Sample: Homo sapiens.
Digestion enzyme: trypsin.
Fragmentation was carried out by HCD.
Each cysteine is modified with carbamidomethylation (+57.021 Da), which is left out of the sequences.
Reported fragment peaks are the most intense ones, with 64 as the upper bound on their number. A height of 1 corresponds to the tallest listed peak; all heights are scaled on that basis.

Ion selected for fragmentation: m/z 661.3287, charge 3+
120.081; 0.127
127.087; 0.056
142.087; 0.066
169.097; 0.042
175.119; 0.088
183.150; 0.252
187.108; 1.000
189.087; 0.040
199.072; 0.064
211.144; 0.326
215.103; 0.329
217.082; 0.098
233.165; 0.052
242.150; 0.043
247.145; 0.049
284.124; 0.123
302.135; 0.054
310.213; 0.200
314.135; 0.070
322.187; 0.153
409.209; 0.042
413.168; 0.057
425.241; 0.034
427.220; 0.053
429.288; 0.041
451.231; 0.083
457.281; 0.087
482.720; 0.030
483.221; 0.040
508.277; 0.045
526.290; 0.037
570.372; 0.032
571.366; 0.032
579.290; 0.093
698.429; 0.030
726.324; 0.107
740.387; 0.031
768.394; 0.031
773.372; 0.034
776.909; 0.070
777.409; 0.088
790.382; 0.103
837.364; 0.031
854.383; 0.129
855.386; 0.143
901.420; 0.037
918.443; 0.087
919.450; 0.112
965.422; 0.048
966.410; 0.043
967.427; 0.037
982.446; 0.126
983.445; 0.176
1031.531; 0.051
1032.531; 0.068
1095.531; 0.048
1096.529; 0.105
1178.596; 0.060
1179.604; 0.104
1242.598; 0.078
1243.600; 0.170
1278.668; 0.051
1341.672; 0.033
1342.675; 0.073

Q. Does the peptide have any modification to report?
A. Yes, the peptide has oxidation on M12.

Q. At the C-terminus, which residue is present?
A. It is arginine (R).

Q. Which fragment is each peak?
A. 120.081 (immonium F), 175.119 (y(1)), 183.150 (int(PI-CO)), 187.108 (a(2)), 189.087 (int(SE-CO)), 199.072 (int(SE-H2O)), 211.144 (int(PI)), 215.103 (b(2)), 217.082 (int(SE)), 242.150 (int(LQ)), 247.145 (int(VF)), 284.124 (b(3)-H2O), 302.135 (b(3)), 310.213 (int(PIV)), 314.135 (int(SEP)), 322.187 (y(2)), 413.168 (b(4)-H2O), 427.220 (int(SEPI)), 451.231 (y(3)), 457.281 (int(PIVF)), 482.720 (y(7)-H2O^2+), 579.290 (y(4)), 698.429 (int(PIVFLQ)), 726.324 (y(5)), 740.387 (b(7)), 790.382 (y(6)-CH4SO), 837.364 (y(6)-NH3), 854.383 (y(6)), 918.443 (y(7)-CH4SO), 965.422 (y(7)-NH3), 982.446 (y(7)), 1031.531 (y(8)-CH4SO), 1095.531 (y(8)), 1178.596 (y(9)-CH4SO), 1242.598 (y(9)), 1341.672 (y(10))

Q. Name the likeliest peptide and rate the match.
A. DVSEPIVFLQQM[Oxidation]QEFR (99%)

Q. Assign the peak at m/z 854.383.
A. Peak at m/z 854.383, assigned y(6): the last 6 residues (QMQEFR), charge 1+.

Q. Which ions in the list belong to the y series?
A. y1, y2, y3, y4, y5, y6, y7, y8, y9 and y10.

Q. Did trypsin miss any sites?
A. No missed sites.